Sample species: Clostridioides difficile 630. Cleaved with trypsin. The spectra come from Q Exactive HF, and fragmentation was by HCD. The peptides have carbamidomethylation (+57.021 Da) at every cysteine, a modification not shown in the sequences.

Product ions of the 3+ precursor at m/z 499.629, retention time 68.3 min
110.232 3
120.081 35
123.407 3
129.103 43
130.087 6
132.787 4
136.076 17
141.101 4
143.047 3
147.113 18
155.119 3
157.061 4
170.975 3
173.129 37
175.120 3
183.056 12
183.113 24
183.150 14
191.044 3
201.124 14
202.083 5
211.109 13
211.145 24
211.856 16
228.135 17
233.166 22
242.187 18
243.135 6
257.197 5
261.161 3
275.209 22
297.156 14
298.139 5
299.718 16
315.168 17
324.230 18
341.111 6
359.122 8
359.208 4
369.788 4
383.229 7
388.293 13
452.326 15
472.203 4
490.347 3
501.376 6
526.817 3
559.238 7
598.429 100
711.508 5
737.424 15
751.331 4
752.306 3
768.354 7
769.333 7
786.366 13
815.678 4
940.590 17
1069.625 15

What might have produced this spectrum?
LNSLENDIPLLKK
ID confidence: high
Next best: none close

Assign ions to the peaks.
y(5) (598.429), y(1)-H2O (129.103), internal SL-CO (173.129), internal SL-H2O (183.113), internal IP (211.145), y(2) (275.209), internal IPL (324.230), y(1) (147.113), internal LK (242.187), y(8) (940.590), b(2) (228.135), b(3) (315.168), y(5)++ (299.718), internal PLLK (452.326), y(9) (1069.625), internal IP-CO (183.150), internal SL (201.124), b(3)-H2O (297.156), b(2)-NH3 (211.109), y(3) (388.293), b(7) (786.366), internal END (359.122), b(7)-H2O (768.354), b(7)-NH3 (769.333), y(4) (501.376), y(1)-NH3 (130.087), internal END-H2O (341.111), internal LE (243.135), internal NS (202.083), b(3)-NH3 (298.139), y(6) (711.508), y(2)-H2O (257.197), internal LEND (472.203)